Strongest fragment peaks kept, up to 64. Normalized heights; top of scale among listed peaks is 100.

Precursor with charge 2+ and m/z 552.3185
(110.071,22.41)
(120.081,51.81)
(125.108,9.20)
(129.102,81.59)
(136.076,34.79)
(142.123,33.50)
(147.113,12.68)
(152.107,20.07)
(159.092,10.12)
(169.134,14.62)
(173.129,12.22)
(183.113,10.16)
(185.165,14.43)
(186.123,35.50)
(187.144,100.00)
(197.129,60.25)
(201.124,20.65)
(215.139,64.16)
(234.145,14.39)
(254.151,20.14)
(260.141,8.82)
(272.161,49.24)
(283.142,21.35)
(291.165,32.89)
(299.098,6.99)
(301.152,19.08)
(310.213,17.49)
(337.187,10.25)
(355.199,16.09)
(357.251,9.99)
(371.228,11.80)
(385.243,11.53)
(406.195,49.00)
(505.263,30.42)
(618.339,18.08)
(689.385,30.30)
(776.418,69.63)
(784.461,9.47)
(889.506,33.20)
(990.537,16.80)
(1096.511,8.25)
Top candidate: LTLSALVDGKS (confident, 99%)
PTMs: none; Precursor mass error: -0.9 ppm; Share of listed intensity explained: 65%; Protein match: Non-selective voltage-gated ion channel VDAC2 (VDAC2, P45880); Residues: 268-278; Organism: Homo sapiens; Cleavage: one end was not made by the enzyme
Fragment matches:
173.13,internal LS-CO
183.11,internal LS-H2O
186.12,internal GK
187.14,a2
197.13,b2-H2O
201.12,internal LS
215.14,b2
234.15,y2
254.15,internal LSA-H2O
272.16,internal LSA
291.17,y3
301.15,internal DGK
310.21,b3-H2O
371.23,internal SALV
385.24,internal LSAL
406.20,y4
505.26,y5
618.34,y6
689.39,y7
776.42,y8
889.51,y9
990.54,y10

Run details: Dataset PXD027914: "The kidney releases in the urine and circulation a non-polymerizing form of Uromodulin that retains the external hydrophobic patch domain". The biological source of the sample is Homo sapiens. The sample: material: urine; method: Orbitrap Exploris 480, FAIMS 3 compensation voltages, 180 min gradient. The digesting enzyme was trypsin. The fragmentation method was HCD.